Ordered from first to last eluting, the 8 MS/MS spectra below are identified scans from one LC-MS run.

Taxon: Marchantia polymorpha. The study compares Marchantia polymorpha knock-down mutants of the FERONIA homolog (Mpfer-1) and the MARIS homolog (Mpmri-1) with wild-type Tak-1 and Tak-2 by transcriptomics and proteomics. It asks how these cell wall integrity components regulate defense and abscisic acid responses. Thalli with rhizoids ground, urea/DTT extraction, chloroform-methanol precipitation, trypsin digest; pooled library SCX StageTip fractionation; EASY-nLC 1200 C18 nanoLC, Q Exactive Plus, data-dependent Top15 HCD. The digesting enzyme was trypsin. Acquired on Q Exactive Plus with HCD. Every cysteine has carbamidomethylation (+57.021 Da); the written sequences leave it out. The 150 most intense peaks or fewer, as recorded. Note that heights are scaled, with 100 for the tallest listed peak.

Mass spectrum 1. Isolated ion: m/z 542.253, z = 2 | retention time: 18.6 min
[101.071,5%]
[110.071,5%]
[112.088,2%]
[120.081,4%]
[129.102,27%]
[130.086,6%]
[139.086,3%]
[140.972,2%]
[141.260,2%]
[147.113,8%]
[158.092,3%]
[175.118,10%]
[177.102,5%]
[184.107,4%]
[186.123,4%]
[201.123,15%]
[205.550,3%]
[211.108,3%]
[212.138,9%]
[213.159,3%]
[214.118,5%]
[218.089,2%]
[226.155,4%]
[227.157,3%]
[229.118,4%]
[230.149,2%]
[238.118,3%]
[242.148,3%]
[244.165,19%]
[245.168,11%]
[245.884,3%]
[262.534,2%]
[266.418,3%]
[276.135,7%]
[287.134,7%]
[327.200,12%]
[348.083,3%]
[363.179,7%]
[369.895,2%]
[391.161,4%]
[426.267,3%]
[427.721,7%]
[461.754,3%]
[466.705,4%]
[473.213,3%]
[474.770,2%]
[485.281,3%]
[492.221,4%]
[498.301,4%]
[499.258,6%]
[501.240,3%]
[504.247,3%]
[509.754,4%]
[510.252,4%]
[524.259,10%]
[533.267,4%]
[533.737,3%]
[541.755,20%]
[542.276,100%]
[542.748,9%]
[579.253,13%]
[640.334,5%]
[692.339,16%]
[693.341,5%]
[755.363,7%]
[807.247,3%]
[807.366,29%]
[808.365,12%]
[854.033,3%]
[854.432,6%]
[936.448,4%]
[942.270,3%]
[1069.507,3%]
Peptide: M(ox)KDLSEGMR picked at isotope +1
Estimated confidence: very strong, 99%
Lower-ranked matches: none
Theoretical neutral mass: 1081.4896 Da | Explained intensity: 26%
Interpreted peaks:
m/z 112.088: imm. R-NH3
m/z 158.092: y1-NH3
m/z 175.118: y1
m/z 212.138: b2-CH4SO
m/z 276.135: b2
m/z 287.134: b5-H2O++
m/z 363.179: y3
m/z 391.161: b3
m/z 492.221: y4
m/z 504.247: b4
m/z 509.754: precursor-CH4SO++
m/z 510.252: precursor-CH4SO++ M+1
m/z 579.253: y5
m/z 692.339: y6
m/z 693.341: y6 M+1
m/z 807.366: y7
m/z 808.365: y7 M+1

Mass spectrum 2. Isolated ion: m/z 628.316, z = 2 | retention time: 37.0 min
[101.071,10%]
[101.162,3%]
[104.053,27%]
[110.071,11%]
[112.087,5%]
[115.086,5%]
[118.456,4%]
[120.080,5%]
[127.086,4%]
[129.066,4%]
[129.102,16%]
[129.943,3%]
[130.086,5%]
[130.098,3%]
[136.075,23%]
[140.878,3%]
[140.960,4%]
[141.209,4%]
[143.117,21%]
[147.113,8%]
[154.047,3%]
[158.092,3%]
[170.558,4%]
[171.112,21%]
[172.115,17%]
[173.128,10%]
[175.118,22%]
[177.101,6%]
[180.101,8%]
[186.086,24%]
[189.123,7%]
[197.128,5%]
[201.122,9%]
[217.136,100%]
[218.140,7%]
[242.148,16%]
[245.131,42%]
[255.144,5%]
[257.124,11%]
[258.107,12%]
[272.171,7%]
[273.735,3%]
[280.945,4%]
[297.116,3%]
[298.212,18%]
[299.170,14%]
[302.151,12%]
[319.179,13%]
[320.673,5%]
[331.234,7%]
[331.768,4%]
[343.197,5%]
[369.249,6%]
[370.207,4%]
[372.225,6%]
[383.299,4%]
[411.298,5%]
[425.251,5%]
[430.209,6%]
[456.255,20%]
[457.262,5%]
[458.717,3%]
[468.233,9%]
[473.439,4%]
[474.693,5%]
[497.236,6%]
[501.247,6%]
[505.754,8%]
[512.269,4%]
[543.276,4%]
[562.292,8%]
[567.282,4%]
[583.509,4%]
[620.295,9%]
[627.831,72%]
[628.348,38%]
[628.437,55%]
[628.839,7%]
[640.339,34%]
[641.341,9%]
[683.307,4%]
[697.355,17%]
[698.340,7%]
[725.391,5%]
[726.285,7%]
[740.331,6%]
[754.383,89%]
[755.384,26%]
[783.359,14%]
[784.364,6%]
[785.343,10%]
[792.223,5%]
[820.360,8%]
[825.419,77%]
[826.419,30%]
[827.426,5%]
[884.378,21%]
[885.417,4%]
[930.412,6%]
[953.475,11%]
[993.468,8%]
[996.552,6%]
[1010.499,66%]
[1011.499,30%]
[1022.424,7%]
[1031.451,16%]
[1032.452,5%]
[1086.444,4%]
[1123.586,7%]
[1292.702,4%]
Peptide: MLGQAGGPSPSPR picked at isotope +1
Estimated confidence: very strong, 99%
Lower-ranked matches: none
Theoretical neutral mass: 1253.6187 Da | Explained intensity: 57%
Interpreted peaks:
m/z 101.071: imm. Q
m/z 104.053: imm. M
m/z 112.087: imm. R-NH3
m/z 129.066: int. AG
m/z 143.117: int. LG-CO
m/z 158.092: y1-NH3
m/z 171.112: int. LG
m/z 175.118: y1
m/z 186.086: int. GQ
m/z 217.136: a2
m/z 218.140: a2 M+1
m/z 245.131: b2
m/z 255.144: y2-NH3
m/z 257.124: int. GQA
m/z 272.171: y2
m/z 299.170: int. LGQ
m/z 302.151: b3
m/z 320.673: y6++
m/z 370.207: int. LGQA
m/z 430.209: b4
m/z 456.255: y4
m/z 457.262: y4 M+1
m/z 468.233: y10-H2O++
m/z 497.236: y11-NH3++
m/z 501.247: b5
m/z 505.754: y11++
m/z 562.292: y12++
m/z 640.339: y6
m/z 641.341: y6 M+1
m/z 697.355: y7
m/z 754.383: y8
m/z 755.384: y8 M+1
m/z 825.419: y9
m/z 826.419: y9 M+1
m/z 827.426: y9 M+2
m/z 953.475: y10
m/z 993.468: y11-NH3
m/z 1010.499: y11
m/z 1011.499: y11 M+1
m/z 1123.586: y12

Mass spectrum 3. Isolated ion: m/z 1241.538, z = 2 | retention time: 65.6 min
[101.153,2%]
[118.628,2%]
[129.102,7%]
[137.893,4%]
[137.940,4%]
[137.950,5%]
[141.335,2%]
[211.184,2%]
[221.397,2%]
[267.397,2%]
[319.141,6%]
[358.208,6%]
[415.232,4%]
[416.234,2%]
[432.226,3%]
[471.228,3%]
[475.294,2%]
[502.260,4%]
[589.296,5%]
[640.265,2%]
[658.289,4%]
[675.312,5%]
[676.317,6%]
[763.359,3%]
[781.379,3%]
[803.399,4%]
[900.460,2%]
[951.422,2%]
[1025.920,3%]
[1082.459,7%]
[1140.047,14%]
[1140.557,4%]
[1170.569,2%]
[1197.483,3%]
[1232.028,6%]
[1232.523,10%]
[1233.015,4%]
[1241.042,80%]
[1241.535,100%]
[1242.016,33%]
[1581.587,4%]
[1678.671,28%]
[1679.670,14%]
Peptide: GFNIGGEKPPGDDDMGMSSSSGPGGK picked at isotope +1
Estimated confidence: very strong, 99%
Lower-ranked matches: none
Theoretical neutral mass: 2480.0584 Da | Explained intensity: 77% | Species: Marchantia polymorpha
Interpreted peaks:
m/z 129.102: y1-H2O
m/z 319.141: b3
m/z 358.208: y4
m/z 415.232: y5
m/z 416.234: y5 M+1
m/z 432.226: b4
m/z 471.228: b5-H2O
m/z 502.260: y6
m/z 589.296: y7
m/z 658.289: b7-NH3
m/z 675.312: b7
m/z 676.317: y8
m/z 763.359: y9
m/z 803.399: b8
m/z 900.460: b9
m/z 951.422: y11
m/z 1082.459: y12
m/z 1197.483: y13
m/z 1232.028: precursor-H2O++
m/z 1232.523: precursor-NH3++
m/z 1233.015: precursor-NH3++ M+1
m/z 1241.042: precursor++
m/z 1241.535: precursor++ M+1
m/z 1678.671: y18
m/z 1679.670: y18 M+1

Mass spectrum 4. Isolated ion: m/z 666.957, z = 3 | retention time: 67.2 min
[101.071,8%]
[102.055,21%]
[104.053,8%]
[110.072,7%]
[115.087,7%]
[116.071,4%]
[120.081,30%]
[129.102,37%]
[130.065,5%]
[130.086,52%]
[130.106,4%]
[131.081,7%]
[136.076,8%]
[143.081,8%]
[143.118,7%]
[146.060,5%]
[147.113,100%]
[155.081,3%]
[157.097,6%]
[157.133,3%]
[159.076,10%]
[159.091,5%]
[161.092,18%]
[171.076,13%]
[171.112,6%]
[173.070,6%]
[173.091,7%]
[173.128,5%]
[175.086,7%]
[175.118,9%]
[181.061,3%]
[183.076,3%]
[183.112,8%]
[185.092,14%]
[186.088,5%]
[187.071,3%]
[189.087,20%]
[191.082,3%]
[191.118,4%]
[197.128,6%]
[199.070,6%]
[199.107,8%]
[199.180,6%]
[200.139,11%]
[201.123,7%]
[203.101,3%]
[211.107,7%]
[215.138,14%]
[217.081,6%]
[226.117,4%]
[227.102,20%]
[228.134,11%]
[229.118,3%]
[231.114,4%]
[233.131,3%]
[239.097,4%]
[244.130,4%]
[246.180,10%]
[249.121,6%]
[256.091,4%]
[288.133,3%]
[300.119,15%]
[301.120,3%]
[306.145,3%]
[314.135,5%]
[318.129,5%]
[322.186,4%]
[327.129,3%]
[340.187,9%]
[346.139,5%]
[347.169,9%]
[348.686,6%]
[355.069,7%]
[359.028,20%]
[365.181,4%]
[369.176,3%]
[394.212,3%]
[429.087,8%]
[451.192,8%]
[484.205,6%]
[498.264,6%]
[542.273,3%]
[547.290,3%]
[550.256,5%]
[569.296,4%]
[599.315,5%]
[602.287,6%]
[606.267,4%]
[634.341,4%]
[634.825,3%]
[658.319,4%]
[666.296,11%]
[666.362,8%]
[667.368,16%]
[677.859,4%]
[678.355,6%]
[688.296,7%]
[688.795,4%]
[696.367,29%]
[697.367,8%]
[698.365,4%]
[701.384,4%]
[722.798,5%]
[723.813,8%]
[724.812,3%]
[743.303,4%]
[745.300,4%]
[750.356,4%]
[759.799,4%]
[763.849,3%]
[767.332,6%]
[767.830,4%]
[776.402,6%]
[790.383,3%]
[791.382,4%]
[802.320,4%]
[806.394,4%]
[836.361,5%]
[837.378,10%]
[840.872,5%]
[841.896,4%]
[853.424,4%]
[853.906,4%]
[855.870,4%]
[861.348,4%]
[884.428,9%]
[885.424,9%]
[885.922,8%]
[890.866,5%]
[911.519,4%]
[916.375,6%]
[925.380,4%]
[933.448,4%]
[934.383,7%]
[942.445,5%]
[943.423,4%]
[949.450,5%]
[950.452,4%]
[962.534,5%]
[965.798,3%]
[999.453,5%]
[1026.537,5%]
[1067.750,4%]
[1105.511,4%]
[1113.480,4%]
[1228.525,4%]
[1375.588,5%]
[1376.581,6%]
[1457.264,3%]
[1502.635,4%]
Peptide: TSEFSAFDNDGMPTHDVK picked at isotope +1
Estimated confidence: very strong, 99%
Lower-ranked matches: none
Theoretical neutral mass: 1996.8473 Da | Explained intensity: 48%
Interpreted peaks:
m/z 102.055: imm. E
m/z 104.053: imm. M
m/z 110.072: imm. H
m/z 120.081: imm. F
m/z 129.102: y1-H2O
m/z 130.086: y1-NH3
m/z 130.106: y1-H2O M+1
m/z 131.081: int. SA-CO
m/z 147.113: y1
m/z 159.076: int. SA
m/z 161.092: a2
m/z 171.076: b2-H2O
m/z 171.112: int. PT-CO
m/z 189.087: b2
m/z 199.070: int. SE-H2O
m/z 199.107: int. PT
m/z 217.081: int. SE
m/z 246.180: y2
m/z 288.133: int. FSA-H2O
m/z 300.119: b3-H2O
m/z 301.120: b3-H2O M+1
m/z 306.145: int. FSA
m/z 318.129: b3
m/z 348.686: y6++
m/z 451.192: int. PTHD
m/z 498.264: y4
m/z 550.256: int. PTHDV
m/z 599.315: y5
m/z 678.355: y6-H2O
m/z 688.296: y12++
m/z 688.795: y12++ M+1
m/z 696.367: y6
m/z 697.367: y6 M+1
m/z 698.365: y6 M+2
m/z 723.813: y13++
m/z 767.332: y14++
m/z 767.830: y14++ M+1
m/z 840.872: y15++
m/z 884.428: y8
m/z 885.424: y8 M+1
m/z 999.453: y9
m/z 1228.525: y11
m/z 1375.588: y12
m/z 1376.581: y12 M+1

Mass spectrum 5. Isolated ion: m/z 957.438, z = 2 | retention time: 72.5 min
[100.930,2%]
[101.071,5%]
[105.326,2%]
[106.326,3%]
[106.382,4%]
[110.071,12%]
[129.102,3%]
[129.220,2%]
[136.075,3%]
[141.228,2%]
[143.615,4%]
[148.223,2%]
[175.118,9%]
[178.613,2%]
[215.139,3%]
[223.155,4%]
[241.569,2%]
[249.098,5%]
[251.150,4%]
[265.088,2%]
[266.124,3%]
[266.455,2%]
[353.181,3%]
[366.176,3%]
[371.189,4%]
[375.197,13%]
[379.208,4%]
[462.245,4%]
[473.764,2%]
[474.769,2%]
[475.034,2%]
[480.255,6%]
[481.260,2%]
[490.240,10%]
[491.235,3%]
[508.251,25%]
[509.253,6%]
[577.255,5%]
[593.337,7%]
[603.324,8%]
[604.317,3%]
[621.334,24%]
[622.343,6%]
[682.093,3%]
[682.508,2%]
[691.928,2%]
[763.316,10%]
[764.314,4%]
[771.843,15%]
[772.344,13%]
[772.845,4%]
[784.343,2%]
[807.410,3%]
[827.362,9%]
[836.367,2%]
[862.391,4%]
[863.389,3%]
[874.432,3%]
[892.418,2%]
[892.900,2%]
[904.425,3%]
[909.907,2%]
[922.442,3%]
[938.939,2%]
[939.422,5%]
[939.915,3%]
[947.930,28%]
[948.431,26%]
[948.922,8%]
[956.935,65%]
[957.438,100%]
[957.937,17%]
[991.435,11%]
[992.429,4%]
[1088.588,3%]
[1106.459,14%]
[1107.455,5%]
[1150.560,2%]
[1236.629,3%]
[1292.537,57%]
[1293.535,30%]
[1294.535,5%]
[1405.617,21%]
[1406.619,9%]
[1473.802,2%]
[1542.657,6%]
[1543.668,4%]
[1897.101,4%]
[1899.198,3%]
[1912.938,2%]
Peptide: ELQHIWDEVGESDAER picked at isotope +1
Estimated confidence: very strong, 99%
Lower-ranked matches: none
Theoretical neutral mass: 1911.8599 Da | Explained intensity: 85% | Species: Marchantia polymorpha
Interpreted peaks:
m/z 101.071: imm. Q
m/z 110.071: imm. H
m/z 175.118: y1
m/z 215.139: a2
m/z 223.155: int. HI-CO
m/z 251.150: int. HI
m/z 266.124: int. QH
m/z 353.181: b3-H2O
m/z 371.189: b3
m/z 375.197: y3
m/z 379.208: int. LQH
m/z 480.255: a4
m/z 481.260: a4 M+1
m/z 490.240: b4-H2O
m/z 508.251: b4
m/z 509.253: b4 M+1
m/z 577.255: y5
m/z 593.337: a5
m/z 603.324: b5-H2O
m/z 604.317: b5-NH3
m/z 621.334: b5
m/z 622.343: b5 M+1
m/z 763.316: y7
m/z 764.314: y7 M+1
m/z 771.843: y13++
m/z 772.344: y13++ M+1
m/z 772.845: y13++ M+2
m/z 807.410: b6
m/z 827.362: y14-NH3++
m/z 862.391: y8
m/z 863.389: y8 M+1
m/z 892.418: y15++
m/z 904.425: b7-H2O
m/z 922.442: b7
m/z 947.930: precursor-H2O++
m/z 948.431: precursor-H2O++ M+1
m/z 956.935: precursor++
m/z 957.438: precursor++ M+1
m/z 957.937: precursor++ M+2
m/z 991.435: y9
m/z 1106.459: y10
m/z 1107.455: y10 M+1
m/z 1150.560: b9
m/z 1292.537: y11
m/z 1293.535: y11 M+1
m/z 1294.535: y11 M+2
m/z 1405.617: y12
m/z 1406.619: y12 M+1
m/z 1542.657: y13
m/z 1543.668: y13 M+1

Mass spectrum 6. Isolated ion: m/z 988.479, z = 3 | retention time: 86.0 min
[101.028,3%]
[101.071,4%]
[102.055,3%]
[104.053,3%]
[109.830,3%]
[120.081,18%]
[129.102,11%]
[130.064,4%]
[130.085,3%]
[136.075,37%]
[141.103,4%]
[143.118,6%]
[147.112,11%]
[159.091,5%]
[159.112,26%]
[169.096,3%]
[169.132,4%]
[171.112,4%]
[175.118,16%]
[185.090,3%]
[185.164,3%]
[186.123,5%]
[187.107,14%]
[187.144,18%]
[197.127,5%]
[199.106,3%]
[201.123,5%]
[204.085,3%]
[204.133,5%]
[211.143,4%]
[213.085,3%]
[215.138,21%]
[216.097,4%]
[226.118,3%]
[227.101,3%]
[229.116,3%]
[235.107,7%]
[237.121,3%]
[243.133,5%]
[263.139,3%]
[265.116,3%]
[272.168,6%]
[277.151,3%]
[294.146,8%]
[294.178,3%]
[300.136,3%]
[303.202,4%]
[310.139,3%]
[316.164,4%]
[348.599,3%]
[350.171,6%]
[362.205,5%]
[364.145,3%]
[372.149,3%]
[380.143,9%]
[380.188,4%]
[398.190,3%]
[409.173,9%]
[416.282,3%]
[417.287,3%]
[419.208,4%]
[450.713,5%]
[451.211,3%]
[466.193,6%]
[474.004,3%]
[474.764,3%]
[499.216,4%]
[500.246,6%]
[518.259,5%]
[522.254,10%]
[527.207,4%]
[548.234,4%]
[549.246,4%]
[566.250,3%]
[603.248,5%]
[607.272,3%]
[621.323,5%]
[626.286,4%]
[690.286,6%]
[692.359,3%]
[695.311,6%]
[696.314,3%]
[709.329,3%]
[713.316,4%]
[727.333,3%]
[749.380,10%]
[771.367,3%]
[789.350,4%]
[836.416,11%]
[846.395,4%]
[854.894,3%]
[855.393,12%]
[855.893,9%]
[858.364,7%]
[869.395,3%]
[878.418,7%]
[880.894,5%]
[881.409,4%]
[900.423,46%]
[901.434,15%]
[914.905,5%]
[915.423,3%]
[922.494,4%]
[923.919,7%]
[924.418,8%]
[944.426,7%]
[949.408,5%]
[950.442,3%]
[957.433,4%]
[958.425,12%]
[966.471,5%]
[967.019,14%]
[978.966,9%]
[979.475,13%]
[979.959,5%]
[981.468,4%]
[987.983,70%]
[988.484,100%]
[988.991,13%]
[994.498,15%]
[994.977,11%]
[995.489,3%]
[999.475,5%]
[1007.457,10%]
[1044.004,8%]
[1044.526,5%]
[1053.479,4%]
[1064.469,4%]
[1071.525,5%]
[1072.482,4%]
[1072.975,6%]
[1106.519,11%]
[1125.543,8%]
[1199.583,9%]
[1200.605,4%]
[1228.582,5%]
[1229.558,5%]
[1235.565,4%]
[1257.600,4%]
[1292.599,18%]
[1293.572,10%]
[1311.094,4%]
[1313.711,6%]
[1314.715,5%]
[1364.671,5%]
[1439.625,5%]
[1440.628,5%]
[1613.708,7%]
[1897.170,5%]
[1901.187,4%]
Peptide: SVYTDFYVSQSTTGNLSLVPLSHGDM(ox)K picked at isotope +1
Estimated confidence: strong, 90%
Lower-ranked matches: none
Theoretical neutral mass: 2961.4066 Da | Explained intensity: 31% | Species: Marchantia polymorpha
Interpreted peaks:
m/z 101.071: imm. Q
m/z 104.053: imm. M
m/z 120.081: imm. F
m/z 129.102: y1-H2O
m/z 130.085: y1-NH3
m/z 136.075: imm. Y
m/z 147.112: y1
m/z 159.112: a2
m/z 169.096: b2-H2O
m/z 187.107: b2
m/z 294.146: y2
m/z 350.171: b3
m/z 380.143: int. YTD
m/z 409.173: y3
m/z 450.713: y8++
m/z 451.211: y8++ M+1
m/z 466.193: y4
m/z 500.246: y9++
m/z 527.207: int. YTDF
m/z 548.234: b5-H2O
m/z 566.250: b5
m/z 603.248: y5
m/z 626.286: y6-CH4SO
m/z 690.286: y6
m/z 695.311: b6-H2O
m/z 696.314: b6-H2O M+1
m/z 713.316: b6
m/z 836.416: y8-CH4SO
m/z 858.364: b7-H2O
m/z 878.418: y17-NH3++
m/z 900.423: y8
m/z 957.433: b8-H2O
m/z 981.468: y9-H2O
m/z 994.498: y19++
m/z 999.475: y9
m/z 1044.004: y20++
m/z 1125.543: y21++
m/z 1199.583: y11

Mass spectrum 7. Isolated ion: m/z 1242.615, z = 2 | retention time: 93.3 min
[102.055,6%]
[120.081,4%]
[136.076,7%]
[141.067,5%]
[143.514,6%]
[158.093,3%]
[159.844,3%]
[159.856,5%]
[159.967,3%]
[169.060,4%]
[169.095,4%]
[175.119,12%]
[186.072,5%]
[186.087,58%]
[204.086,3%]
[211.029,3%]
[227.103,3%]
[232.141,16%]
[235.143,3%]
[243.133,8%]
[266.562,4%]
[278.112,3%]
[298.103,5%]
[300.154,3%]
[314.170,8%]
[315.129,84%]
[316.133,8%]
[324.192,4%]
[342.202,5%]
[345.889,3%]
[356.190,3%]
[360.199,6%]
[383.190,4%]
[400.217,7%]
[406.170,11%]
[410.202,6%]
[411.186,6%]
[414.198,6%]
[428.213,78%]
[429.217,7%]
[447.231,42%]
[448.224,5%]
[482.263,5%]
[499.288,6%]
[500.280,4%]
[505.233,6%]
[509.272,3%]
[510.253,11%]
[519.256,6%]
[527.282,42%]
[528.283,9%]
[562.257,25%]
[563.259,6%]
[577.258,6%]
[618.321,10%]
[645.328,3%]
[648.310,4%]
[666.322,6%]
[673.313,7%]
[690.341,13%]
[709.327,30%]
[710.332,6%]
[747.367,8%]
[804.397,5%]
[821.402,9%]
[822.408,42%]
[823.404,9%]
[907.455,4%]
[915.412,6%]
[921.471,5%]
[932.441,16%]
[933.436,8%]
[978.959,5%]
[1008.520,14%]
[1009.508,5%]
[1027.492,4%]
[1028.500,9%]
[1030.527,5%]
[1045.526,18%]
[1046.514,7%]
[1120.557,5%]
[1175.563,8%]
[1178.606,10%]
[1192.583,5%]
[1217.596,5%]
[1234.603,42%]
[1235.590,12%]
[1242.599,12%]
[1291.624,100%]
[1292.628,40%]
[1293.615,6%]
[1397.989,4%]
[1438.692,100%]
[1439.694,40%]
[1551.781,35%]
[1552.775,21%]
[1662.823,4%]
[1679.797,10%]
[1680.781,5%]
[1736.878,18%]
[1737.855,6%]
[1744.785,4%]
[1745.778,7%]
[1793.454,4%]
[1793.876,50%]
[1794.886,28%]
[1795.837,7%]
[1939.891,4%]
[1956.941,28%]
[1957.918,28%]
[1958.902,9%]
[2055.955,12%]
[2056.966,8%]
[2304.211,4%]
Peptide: NAEIVYGGQIFGPESVLFDSQGR picked at isotope +1
Estimated confidence: very strong, 99%
Lower-ranked matches: none
Theoretical neutral mass: 2482.2129 Da | Explained intensity: 79%
Interpreted peaks:
m/z 102.055: imm. E
m/z 120.081: imm. F
m/z 136.076: imm. Y
m/z 158.093: a2
m/z 169.060: b2-NH3
m/z 175.119: y1
m/z 186.087: b2
m/z 227.103: int. PE
m/z 232.141: y2
m/z 243.133: int. EI
m/z 278.112: int. YGG
m/z 298.103: b3-NH3
m/z 314.170: int. AEI
m/z 315.129: b3
m/z 316.133: b3 M+1
m/z 324.192: int. EIV-H2O
m/z 342.202: int. EIV
m/z 356.190: int. GGQI
m/z 360.199: y3
m/z 400.217: a4
m/z 406.170: int. YGGQ
m/z 410.202: b4-H2O
m/z 411.186: b4-NH3
m/z 428.213: b4
m/z 429.217: y4-H2O
m/z 447.231: y4
m/z 499.288: a5
m/z 509.272: b5-H2O
m/z 510.253: b5-NH3
m/z 527.282: b5
m/z 528.283: b5 M+1
m/z 562.257: y5
m/z 563.259: y5 M+1
m/z 673.313: b6-NH3
m/z 690.341: b6
m/z 709.327: y6
m/z 710.332: y6 M+1
m/z 747.367: b7
m/z 804.397: b8
m/z 822.408: y7
m/z 915.412: b9-NH3
m/z 921.471: y8
m/z 932.441: b9
m/z 933.436: b9 M+1
m/z 1008.520: y9
m/z 1028.500: y19++
m/z 1045.526: b10
m/z 1175.563: b11-NH3
m/z 1192.583: b11
m/z 1234.603: y11
m/z 1291.624: y12
m/z 1292.628: y12 M+1
m/z 1438.692: y13
m/z 1439.694: y13 M+1
m/z 1551.781: y14
m/z 1552.775: y14 M+1
m/z 1662.823: y15-NH3
m/z 1736.878: y16
m/z 1793.876: y17
m/z 1794.886: y17 M+1
m/z 1939.891: y18-NH3
m/z 1956.941: y18

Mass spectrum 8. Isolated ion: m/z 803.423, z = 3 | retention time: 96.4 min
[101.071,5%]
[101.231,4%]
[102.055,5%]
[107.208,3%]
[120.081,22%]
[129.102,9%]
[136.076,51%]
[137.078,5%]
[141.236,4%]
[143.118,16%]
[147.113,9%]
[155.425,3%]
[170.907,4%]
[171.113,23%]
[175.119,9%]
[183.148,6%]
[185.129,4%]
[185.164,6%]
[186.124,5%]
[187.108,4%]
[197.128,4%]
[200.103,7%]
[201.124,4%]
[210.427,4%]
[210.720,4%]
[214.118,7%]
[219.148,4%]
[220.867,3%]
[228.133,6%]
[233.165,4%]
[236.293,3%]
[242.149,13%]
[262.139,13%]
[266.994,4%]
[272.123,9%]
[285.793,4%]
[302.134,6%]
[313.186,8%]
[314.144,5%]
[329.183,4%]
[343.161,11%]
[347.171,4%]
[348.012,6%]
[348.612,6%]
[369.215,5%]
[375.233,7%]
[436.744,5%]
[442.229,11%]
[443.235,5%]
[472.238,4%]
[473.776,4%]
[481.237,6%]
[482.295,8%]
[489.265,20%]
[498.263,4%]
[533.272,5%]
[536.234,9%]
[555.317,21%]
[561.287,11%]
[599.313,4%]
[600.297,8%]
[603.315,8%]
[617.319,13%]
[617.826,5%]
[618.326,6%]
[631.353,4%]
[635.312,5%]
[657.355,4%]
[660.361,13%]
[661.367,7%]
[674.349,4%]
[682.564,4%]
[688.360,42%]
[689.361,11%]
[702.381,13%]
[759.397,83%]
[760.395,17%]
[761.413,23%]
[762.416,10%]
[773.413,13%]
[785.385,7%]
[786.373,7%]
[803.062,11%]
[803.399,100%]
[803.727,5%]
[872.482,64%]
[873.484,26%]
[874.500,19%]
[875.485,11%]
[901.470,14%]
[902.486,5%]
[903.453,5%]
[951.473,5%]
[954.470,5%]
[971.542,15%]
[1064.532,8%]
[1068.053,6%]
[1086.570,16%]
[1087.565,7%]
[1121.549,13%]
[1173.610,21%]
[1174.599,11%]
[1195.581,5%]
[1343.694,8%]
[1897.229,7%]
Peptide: VAAAEIFAQYGLSDVIAAQNIDK picked at isotope +1
Estimated confidence: very strong, 99%
Lower-ranked matches: none
Theoretical neutral mass: 2406.2431 Da | Explained intensity: 61% | Species: Marchantia polymorpha
Interpreted peaks:
m/z 101.071: imm. Q
m/z 102.055: imm. E
m/z 120.081: imm. F
m/z 129.102: y1-H2O
m/z 136.076: imm. Y
m/z 137.078: imm. Y M+1
m/z 143.118: a2
m/z 147.113: y1
m/z 171.113: b2
m/z 185.129: int. IA
m/z 200.103: int. AQ
m/z 201.124: int. LS
m/z 214.118: int. AAA
m/z 228.133: int. NI
m/z 242.149: b3
m/z 262.139: y2
m/z 272.123: int. AAE
m/z 302.134: int. SDV
m/z 313.186: b4
m/z 314.144: int. AQN
m/z 343.161: int. NID
m/z 347.171: int. FAQ
m/z 436.744: y8++
m/z 442.229: b5
m/z 443.235: b5 M+1
m/z 472.238: y4-NH3
m/z 489.265: y4
m/z 555.317: b6
m/z 599.313: y5-H2O
m/z 600.297: y5-NH3
m/z 617.319: y5
m/z 618.326: y5 M+1
m/z 688.360: y6
m/z 689.361: y6 M+1
m/z 702.381: b7
m/z 759.397: y7
m/z 760.395: y7 M+1
m/z 773.413: b8
m/z 872.482: y8
m/z 873.484: a9
m/z 901.470: b9
m/z 971.542: y9
m/z 1064.532: b10
m/z 1086.570: y10
m/z 1087.565: y10 M+1
m/z 1121.549: b11
m/z 1173.610: y11
m/z 1343.694: y13